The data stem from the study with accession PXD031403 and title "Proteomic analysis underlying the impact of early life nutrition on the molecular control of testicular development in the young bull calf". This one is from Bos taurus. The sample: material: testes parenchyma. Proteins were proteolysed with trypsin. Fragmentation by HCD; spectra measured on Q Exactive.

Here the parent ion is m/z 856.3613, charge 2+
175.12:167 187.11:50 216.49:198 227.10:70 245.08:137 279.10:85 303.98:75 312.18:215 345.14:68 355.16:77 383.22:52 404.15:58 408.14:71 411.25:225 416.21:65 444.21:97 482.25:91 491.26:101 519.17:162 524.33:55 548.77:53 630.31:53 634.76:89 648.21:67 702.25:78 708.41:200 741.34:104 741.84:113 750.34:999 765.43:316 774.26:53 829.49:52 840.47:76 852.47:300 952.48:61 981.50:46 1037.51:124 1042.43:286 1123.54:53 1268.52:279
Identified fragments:
- 702.25: y7
- 1042.43: y11
- 1268.52: y13
- 634.76: y13^2+
- 444.21: b5
- 355.16: b4-H2O
- 187.11: a2
- 416.21: a5
Peptide call: N[Deamidated]VTGAPEPGSVGMGEDGH
Assignment confidence: 55%